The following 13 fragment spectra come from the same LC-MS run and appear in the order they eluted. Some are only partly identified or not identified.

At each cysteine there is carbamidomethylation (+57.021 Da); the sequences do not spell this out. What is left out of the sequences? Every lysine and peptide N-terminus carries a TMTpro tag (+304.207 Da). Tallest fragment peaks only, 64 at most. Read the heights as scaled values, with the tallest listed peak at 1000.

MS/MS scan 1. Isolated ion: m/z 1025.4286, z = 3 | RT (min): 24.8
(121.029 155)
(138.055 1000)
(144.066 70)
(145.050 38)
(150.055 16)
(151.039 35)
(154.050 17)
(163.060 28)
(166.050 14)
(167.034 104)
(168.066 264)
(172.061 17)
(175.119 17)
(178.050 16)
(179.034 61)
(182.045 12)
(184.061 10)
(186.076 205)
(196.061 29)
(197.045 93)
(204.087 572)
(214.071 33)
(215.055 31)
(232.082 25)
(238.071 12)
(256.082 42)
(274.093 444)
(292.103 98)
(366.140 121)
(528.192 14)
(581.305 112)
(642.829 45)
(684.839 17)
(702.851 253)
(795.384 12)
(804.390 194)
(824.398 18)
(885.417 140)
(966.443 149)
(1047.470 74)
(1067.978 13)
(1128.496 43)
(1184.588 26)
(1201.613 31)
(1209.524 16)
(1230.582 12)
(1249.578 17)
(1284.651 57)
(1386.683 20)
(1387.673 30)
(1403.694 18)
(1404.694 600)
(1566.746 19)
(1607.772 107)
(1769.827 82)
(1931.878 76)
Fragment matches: y1 +R = 175.119, y5 = 581.305, oxonium HexNAc fragment = 138.055, oxonium HexNAc fragment = 144.066, oxonium HexNAc-2H2O = 168.066, oxonium HexNAc-H2O = 186.076, oxonium HexNAc = 204.087, oxonium NeuAc-H2O = 274.093, oxonium NeuAc = 292.103, oxonium HexHexNAc = 366.140, oxonium Hex2HexNAc = 528.192, Y1^2 = 702.851, Y2^2 = 804.390, Y3^2 = 885.417, Y4^2 = 966.443, Y5^2 = 1047.470, Y0 = 1201.613, Y1 = 1404.694, Y2 = 1607.772, Y3 = 1769.827, Y4 = 1931.878
Interpretation: SN[Glycan:HexNAc3Hex6NeuAc1]DSGVYR
Posterior probability: 0.90

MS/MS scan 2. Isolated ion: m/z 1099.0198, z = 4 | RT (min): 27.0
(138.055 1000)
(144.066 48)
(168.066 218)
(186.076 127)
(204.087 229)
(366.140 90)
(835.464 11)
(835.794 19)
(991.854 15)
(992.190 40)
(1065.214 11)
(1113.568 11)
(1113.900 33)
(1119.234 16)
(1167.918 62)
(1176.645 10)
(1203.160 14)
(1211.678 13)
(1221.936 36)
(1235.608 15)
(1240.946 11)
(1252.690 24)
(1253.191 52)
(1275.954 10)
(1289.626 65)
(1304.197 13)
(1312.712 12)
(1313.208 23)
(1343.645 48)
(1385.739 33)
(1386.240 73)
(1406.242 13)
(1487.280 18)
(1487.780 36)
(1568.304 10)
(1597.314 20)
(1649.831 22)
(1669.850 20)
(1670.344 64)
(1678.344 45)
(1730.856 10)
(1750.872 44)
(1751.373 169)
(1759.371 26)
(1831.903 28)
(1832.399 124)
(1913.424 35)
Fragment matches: nothing assigned
Interpretation: no peptide assigned

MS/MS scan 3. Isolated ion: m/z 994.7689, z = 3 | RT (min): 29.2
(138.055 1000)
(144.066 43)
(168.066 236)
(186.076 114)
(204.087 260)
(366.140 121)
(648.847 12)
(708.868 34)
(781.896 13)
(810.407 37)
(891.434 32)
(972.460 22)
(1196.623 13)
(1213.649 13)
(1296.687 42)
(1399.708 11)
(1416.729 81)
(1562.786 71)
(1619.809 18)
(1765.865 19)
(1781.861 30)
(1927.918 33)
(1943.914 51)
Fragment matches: nothing assigned
Interpretation: no peptide assigned

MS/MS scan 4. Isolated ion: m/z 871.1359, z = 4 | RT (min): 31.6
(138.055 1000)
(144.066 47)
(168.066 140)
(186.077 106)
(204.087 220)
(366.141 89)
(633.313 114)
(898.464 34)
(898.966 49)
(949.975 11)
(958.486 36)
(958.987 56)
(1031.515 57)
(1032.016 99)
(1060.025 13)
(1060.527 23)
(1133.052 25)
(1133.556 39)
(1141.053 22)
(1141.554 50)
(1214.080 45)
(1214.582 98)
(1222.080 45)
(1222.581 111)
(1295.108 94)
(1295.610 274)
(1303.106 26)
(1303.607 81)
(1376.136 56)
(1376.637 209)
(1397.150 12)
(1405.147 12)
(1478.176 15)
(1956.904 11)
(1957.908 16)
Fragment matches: nothing assigned
Interpretation: unidentified

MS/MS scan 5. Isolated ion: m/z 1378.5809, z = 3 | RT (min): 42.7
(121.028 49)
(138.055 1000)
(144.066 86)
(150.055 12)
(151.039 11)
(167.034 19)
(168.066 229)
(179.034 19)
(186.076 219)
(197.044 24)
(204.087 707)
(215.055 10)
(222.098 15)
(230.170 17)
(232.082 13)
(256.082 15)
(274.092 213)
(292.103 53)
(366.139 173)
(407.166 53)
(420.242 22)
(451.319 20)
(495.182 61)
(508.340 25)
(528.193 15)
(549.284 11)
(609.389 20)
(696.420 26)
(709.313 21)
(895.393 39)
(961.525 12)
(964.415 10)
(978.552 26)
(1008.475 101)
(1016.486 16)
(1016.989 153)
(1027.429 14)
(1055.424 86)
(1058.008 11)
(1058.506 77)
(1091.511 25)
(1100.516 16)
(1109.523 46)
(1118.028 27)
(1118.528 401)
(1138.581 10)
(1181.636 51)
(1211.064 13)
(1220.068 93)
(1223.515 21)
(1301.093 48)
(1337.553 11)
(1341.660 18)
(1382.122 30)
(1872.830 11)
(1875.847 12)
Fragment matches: y1 +K = 451.319, y2 +G = 508.340, y3 +T = 609.389, y4 +S = 696.420, y7 +PAN = 978.552, y8 +C = 1138.581, b1 +D = 420.242, b2 +E = 549.284, b3 +C = 709.313, b4 +W = 895.393, b5 +C = 1055.424, b7 +PA = 1223.515, b8 +N = 1337.553, y7-17 = 961.525, a5 = 1027.429, oxonium HexNAc fragment = 138.055, oxonium HexNAc fragment = 144.066, oxonium HexNAc-2H2O = 168.066, oxonium HexNAc-H2O = 186.076, oxonium HexNAc = 204.087, oxonium NeuAc-H2O = 274.092, oxonium NeuAc = 292.103, oxonium HexHexNAc = 366.139, oxonium Hex2HexNAc = 528.193, Y0^2 = 1016.989, Y1^2 = 1118.528, Y2^2 = 1220.068, Y3^2 = 1301.093, Y4^2 = 1382.122
Interpretation: DECWCPANSTGK with an N-glycan of about 2101 Da, composition not settled
Posterior probability: 0.90

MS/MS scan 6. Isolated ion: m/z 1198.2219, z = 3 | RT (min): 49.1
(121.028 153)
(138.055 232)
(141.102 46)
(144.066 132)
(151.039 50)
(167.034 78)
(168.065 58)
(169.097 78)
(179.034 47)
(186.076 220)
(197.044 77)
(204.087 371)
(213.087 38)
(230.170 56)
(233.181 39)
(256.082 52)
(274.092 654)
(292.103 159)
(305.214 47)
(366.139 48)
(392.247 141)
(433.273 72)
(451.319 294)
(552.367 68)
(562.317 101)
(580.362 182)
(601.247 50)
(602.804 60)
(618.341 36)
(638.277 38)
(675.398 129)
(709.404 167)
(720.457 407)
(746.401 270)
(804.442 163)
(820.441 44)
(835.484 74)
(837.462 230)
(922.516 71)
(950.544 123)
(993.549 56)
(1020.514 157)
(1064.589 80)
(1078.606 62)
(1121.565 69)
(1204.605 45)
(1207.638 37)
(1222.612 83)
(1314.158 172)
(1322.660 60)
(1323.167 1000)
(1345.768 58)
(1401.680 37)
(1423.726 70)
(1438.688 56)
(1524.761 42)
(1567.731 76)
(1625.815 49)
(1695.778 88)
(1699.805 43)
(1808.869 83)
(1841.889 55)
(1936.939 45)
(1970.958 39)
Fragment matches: y1 +K = 451.319, y2 +E = 580.362, y3 +E = 709.404, y4 +Q = 837.462, y5 +I = 950.544, y6 +Q = 1078.606, y7 +E = 1207.638, y9 +SE = 1423.726, y10 +T = 1524.761, y11 +T = 1625.815, y13 +SE = 1841.889, b1 +Q = 433.273, b2 +E = 562.317, b3 +I = 675.398, b4 +E = 804.442, b6 +SE = 1020.514, b7 +T = 1121.565, b8 +T = 1222.612, b10 +SE = 1438.688, b11 +E = 1567.731, b12 +Q = 1695.778, b13 +I = 1808.869, b14 +Q = 1936.939, y4-17 = 820.441, b8-18 = 1204.605, oxonium HexNAc fragment = 138.055, oxonium HexNAc fragment = 144.066, oxonium HexNAc-2H2O = 168.065, oxonium HexNAc-H2O = 186.076, oxonium HexNAc = 204.087, oxonium NeuAc-H2O = 274.092, oxonium NeuAc = 292.103, oxonium HexHexNAc = 366.139, Y0^2 = 1323.167, tag ion = 305.214
Interpretation: QEIESETTSEEQIQEEK and O-linked sugar of composition HexNAc1Hex1NeuAc2 (+947.323 Da), position not fixed by the fragments
Posterior probability: 0.90

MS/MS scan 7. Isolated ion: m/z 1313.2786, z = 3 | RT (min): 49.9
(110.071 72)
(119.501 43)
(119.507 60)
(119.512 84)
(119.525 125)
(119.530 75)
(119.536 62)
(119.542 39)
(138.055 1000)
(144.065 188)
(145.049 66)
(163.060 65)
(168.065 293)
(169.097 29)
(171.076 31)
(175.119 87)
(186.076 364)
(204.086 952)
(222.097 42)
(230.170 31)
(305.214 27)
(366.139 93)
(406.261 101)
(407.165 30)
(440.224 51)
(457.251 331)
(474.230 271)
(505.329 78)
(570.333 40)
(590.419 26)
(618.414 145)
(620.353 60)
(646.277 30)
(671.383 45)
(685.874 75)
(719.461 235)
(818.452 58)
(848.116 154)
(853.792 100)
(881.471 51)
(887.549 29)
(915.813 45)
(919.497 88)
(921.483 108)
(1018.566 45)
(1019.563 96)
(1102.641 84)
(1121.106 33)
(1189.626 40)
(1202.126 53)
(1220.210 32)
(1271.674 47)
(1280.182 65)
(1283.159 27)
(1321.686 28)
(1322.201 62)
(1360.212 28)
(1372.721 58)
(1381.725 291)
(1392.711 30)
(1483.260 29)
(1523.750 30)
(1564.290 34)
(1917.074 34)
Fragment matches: y1 +R = 175.119, y4 +PAN = 457.251, y5 +I = 570.333, y6 +T = 671.383, y7 +F = 818.452, y8 +T = 919.497, y9 +V = 1018.566, y11 +GN = 1189.626, b1 +T = 406.261, b2 +V = 505.329, b3 +L = 618.414, b4 +T = 719.461, b6 +PA = 887.549, b8 +TN = 1102.641, b9^2 +H = 620.353, b10^2 +M = 685.874, y4-17 = 440.224, a3 = 590.419, oxonium HexNAc fragment = 138.055, oxonium HexNAc fragment = 144.065, oxonium HexNAc-2H2O = 168.065, oxonium HexNAc-H2O = 186.076, oxonium HexNAc = 204.086, oxonium HexHexNAc = 366.139, Y0^3 = 853.792, Y1^3 = 921.483, Y0^2 = 1280.182, Y1^2 = 1381.725, Y2^2 = 1483.260, Y3^2 = 1564.290, int PA = 169.097, H immonium = 110.071, tag ion = 305.214
Interpretation: TVLTPATNHMGN[Glycan:HexNAc2Hex6]VTFTIPANR
Posterior probability: 0.90

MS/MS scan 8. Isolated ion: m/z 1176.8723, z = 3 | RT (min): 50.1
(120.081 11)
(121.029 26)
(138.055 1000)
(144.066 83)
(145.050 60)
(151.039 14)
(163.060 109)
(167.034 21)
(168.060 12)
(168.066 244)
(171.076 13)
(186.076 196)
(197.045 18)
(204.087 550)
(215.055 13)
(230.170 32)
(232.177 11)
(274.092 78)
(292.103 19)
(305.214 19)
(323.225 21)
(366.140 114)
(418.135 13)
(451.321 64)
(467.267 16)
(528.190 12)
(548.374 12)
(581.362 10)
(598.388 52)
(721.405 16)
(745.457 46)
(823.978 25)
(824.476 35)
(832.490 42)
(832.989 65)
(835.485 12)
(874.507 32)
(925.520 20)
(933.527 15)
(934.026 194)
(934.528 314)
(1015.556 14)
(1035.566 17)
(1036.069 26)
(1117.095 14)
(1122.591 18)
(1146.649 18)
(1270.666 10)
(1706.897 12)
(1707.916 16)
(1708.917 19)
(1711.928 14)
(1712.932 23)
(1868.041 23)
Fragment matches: y1 +K = 451.321, y2 +F = 598.388, y3 +F = 745.457, y7 = 1146.649, y2-17 = 581.362, oxonium HexNAc fragment = 138.055, oxonium HexNAc fragment = 144.066, oxonium HexNAc-2H2O = 168.066, oxonium HexNAc-H2O = 186.076, oxonium HexNAc = 204.087, oxonium HexHexNAc = 366.140, oxonium Hex2HexNAc = 528.190, Y0^2 = 832.490, Y1^2 = 934.026, Y2^2 = 1035.566, F immonium = 120.081, tag ion = 305.214, Y0^2 isotope = 832.989, Y1^2 isotope = 934.528, Y2^2 isotope = 1036.069
Interpretation: NVSTNVFFK, glycosylated (about 1865 Da of glycan, composition uncertain)
Posterior probability: 0.90

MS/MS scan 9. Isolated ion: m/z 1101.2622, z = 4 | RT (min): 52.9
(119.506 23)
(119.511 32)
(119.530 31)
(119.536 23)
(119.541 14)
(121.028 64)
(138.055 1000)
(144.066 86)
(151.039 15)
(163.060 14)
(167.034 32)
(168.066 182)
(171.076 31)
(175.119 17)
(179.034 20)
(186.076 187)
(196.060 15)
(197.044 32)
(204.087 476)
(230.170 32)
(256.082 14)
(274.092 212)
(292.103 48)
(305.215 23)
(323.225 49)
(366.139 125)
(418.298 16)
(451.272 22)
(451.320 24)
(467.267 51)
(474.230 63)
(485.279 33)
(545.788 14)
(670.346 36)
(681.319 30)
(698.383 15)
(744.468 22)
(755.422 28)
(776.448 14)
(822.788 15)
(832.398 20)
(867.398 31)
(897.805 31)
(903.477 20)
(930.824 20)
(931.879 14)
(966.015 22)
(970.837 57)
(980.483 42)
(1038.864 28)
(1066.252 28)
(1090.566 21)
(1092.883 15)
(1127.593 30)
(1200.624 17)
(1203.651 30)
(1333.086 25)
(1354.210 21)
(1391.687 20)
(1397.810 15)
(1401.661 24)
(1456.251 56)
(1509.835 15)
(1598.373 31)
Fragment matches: y1 +K = 451.320, y3 +SC = 698.383, b3 +TCD = 681.319, b4 +W = 867.398, b5 +L = 980.483, b7 +PK = 1509.835, b7^2 = 755.422, oxonium HexNAc fragment = 138.055, oxonium HexNAc fragment = 144.066, oxonium HexNAc-2H2O = 168.066, oxonium HexNAc-H2O = 186.076, oxonium HexNAc = 204.087, oxonium NeuAc-H2O = 274.092, oxonium NeuAc = 292.103, oxonium HexHexNAc = 366.139, Y1^3 = 970.837, Y0^2 = 1354.210, tag ion = 305.215
Interpretation: TCDWLPKPNMSASCK, glycosylated (about 1695 Da of glycan, composition uncertain)
Posterior probability: 0.90

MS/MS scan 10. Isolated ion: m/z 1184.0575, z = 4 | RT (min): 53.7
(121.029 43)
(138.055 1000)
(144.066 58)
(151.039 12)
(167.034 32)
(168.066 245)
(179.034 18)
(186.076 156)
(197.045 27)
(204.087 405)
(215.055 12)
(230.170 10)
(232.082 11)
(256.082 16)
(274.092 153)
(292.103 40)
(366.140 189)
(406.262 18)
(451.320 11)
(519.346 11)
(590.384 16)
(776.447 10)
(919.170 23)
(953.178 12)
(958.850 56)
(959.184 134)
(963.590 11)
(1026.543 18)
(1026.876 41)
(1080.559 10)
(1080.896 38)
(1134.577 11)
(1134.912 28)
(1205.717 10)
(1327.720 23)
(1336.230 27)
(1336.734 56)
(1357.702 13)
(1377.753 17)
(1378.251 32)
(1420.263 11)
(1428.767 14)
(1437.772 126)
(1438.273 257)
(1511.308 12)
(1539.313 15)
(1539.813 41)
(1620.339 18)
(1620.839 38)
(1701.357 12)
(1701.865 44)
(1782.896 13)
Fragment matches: y1 +K = 451.320, y5 = 963.590, y7 +IE = 1205.717, b1 +T = 406.262, b2 +L = 519.346, b3 +A = 590.384, b5 +GE = 776.447, oxonium HexNAc fragment = 138.055, oxonium HexNAc fragment = 144.066, oxonium HexNAc-2H2O = 168.066, oxonium HexNAc-H2O = 186.076, oxonium HexNAc = 204.087, oxonium HexHexNAc = 366.140, Y1^3 = 958.850, Y2^3 = 1026.543, Y3^3 = 1080.559, Y4^3 = 1134.577, Y0^2 = 1336.230, Y1^2 = 1437.772, Y2^2 = 1539.313, Y3^2 = 1620.339, Y4^2 = 1701.357, Y1^3 isotope = 959.184, Y2^3 isotope = 1026.876, Y3^3 isotope = 1080.896, Y4^3 isotope = 1134.912, Y0^2 isotope = 1336.734, Y1^2 isotope = 1438.273, Y2^2 isotope = 1539.813, Y3^2 isotope = 1620.839, Y4^2 isotope = 1701.865
Interpretation: TLAGENQTAFEIEELNRK, glycosylated (about 2061 Da of glycan, composition uncertain), taking the precursor as the M+1 isotope peak
Posterior probability: 0.90

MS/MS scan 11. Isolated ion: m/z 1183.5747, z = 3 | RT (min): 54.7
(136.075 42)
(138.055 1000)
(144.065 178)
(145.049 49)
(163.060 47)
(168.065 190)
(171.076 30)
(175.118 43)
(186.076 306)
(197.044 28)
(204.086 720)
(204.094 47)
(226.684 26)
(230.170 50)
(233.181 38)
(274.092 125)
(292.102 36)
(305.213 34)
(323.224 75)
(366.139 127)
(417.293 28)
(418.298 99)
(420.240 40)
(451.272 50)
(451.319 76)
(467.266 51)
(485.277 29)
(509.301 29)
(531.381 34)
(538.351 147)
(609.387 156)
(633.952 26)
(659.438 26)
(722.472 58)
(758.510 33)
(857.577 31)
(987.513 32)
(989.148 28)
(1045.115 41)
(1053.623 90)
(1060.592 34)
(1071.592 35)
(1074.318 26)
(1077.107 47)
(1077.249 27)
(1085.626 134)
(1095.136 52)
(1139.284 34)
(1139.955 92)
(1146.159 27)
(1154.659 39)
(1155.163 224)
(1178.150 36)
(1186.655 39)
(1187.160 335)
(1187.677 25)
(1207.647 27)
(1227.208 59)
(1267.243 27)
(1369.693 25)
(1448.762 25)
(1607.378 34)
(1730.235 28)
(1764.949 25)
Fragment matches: y1 +K = 451.319, y2 +S = 538.351, y3 +A = 609.387, y4 +L = 722.472, b1 +I = 418.298, b2 +L = 531.381, b7 = 1060.592, b10 +M[Oxidation]LQ = 1448.762, oxonium HexNAc fragment = 138.055, oxonium HexNAc fragment = 144.065, oxonium HexNAc-2H2O = 168.065, oxonium HexNAc-H2O = 186.076, oxonium HexNAc = 204.086, oxonium HexHexNAc = 366.139, Y0^2 = 1085.626, Y1^2 = 1187.160, tag ion = 305.213
Interpretation: ILNQTADM[Oxidation]LQLASK with an N-glycan of about 1378 Da, composition not settled
Posterior probability: 0.90

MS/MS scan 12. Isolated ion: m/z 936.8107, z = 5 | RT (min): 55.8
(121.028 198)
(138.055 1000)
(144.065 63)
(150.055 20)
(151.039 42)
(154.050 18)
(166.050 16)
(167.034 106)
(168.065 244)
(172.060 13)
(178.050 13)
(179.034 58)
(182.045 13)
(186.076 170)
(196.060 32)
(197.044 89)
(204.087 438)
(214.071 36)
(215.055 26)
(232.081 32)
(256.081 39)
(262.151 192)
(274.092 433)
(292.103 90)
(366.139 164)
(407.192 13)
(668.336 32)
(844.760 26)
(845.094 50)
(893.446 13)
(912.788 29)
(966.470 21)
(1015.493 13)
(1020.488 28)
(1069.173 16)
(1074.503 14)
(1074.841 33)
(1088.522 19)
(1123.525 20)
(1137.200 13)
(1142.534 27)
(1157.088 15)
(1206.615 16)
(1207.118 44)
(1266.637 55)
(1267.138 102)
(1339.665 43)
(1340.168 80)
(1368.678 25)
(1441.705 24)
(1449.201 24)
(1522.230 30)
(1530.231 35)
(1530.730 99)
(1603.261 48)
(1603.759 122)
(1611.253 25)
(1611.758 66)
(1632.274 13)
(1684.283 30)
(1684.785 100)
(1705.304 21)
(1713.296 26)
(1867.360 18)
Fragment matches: nothing assigned
Interpretation: no peptide assigned

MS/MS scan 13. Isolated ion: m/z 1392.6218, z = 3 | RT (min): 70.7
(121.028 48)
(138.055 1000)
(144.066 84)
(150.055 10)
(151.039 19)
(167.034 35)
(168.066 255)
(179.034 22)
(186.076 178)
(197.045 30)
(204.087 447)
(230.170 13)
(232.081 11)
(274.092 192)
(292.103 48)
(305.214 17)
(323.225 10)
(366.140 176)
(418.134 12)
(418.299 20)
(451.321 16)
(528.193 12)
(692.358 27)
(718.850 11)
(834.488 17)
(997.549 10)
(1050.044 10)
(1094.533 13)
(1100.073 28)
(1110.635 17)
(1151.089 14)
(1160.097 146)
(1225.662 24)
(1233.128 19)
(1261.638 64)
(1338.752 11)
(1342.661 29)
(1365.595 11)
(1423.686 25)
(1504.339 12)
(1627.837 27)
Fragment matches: nothing assigned
Interpretation: no confident match

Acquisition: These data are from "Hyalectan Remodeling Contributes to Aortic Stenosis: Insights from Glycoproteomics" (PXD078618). The material is from Homo sapiens. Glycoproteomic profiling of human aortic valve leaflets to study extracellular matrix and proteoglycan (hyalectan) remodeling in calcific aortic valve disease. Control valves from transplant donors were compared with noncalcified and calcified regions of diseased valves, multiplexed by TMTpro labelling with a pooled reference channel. The sample: material: aortic valve leaflet; extract: guanidine HCl extract, glycopeptide enriched (HILIC-Z); multiplexed groups: control valve, noncalcified and calcified regions of diseased valve, pooled reference. The sample was digested using trypsin. Fragmentation was carried out by HCD, with Orbitrap Ascend as the instrument.